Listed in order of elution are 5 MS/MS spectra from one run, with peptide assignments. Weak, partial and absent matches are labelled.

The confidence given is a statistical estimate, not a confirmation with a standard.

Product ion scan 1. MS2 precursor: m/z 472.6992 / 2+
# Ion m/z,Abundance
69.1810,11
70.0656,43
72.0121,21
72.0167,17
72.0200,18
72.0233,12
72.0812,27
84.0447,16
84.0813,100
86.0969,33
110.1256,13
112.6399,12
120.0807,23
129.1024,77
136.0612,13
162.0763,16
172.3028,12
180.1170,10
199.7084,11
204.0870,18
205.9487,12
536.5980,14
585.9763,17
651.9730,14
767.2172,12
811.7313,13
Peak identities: none made
Peptide candidates: no peptide assigned

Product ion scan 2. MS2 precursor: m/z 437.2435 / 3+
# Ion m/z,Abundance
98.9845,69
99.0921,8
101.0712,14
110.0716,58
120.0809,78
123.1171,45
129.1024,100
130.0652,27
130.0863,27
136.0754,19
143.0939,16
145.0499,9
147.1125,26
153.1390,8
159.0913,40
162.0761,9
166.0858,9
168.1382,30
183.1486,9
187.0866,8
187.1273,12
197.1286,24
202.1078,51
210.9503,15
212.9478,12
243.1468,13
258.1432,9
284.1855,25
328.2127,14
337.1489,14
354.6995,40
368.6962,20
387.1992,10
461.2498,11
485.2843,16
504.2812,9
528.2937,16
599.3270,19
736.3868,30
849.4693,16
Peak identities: 147.1125 y1 +K | 461.2498 y3 +WQ | 528.2937 b4 | 599.3270 b5 +A | 736.3868 b6 +H | 368.6962 b6++ | 849.4693 b7 +L | 129.1024 y1-H2O | 130.0863 y1-NH3 | 258.1432 y2-NH3 | 197.1286 a2 | 101.0712 imm Q | 110.0716 imm H | 120.0809 imm F | 159.0913 imm W
Peptide candidates:
- [-17.0265]-QIFRAHLWQK: 0.99
Matched intensity: 50%

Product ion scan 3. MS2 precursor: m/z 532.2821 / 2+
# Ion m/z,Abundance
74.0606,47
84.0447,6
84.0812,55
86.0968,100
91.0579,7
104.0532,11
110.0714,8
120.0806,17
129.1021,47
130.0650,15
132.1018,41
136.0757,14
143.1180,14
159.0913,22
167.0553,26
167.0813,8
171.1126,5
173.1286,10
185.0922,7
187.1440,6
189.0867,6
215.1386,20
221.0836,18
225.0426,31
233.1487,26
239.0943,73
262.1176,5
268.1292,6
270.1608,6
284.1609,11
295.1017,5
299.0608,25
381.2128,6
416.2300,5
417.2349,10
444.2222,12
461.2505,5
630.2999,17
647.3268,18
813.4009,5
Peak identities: 132.1018 y1 +L | 233.1487 y2 +T | 417.2349 y4 +PS | 461.2505 b4 | 647.3268 b5 +W | 215.1386 y2-H2O | 444.2222 b4-NH3 | 630.2999 b5-NH3 | 813.4009 b7-H2O | 74.0606 imm T | 84.0812 imm K-NH3 | 86.0968 imm L/I | 120.0806 imm F | 159.0913 imm W
Peptide candidates:
- KAFNWPSTL: 0.99
Matched intensity: 51%

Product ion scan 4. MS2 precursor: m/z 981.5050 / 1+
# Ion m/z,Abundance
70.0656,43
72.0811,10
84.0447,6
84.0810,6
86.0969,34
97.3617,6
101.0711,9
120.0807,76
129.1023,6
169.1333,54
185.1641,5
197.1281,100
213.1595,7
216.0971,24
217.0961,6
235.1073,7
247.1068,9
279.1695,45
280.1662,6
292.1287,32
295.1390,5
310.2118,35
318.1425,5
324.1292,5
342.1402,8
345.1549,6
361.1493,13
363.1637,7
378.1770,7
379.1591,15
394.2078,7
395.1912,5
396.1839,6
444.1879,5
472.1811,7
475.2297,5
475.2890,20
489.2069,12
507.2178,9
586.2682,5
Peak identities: 279.1695 y2 +IF | 475.2890 y4 +PV | 292.1287 b3 +SGF | 379.1591 b4 +S | 507.2178 b5 +Q | 361.1493 b4-H2O | 489.2069 b5-H2O | 169.1333 int(PV-CO) | 185.1641 int(VI-CO) | 197.1281 int(PV) | 213.1595 int(VI) | 216.0971 int(SQ) | 217.0961 int(FS-H2O) | 235.1073 int(FS) | 310.2118 int(PVI) | 345.1549 int(FSQ-H2O) | 363.1637 int(FSQ) | 70.0656 imm P | 72.0811 imm V | 84.0447 imm Q-NH3 | 86.0969 imm L/I | 101.0711 imm Q | 120.0807 imm F
Peptide candidates:
- SGFSQPVIF: 0.98
Matched intensity: 85%

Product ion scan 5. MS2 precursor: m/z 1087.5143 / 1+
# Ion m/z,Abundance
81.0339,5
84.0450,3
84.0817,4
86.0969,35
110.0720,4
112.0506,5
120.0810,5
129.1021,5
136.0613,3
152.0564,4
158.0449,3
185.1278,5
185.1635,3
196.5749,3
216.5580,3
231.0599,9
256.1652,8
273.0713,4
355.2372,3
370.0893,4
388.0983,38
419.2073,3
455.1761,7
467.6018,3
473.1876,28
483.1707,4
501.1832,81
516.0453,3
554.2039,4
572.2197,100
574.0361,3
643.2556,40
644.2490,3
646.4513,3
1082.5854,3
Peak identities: 158.0449 b1 +[+42.0106]-D | 273.0713 b2 +D | 388.0983 b3 +D | 501.1832 b4 +I | 572.2197 b5 +A | 643.2556 b6 +A | 554.2039 b5-H2O | 473.1876 a4 | 185.1278 int(IA) | 231.0599 int(DD) | 256.1652 int(IAA) | 86.0969 imm L/I
Peptide candidates:
- [+42.0106]-DDDIAALVVD: 0.99
Matched intensity: 81%

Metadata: Species sampled: Homo sapiens. Which protease was used? None; the peptides were measured undigested. The spectra were recorded on Q Exactive HF.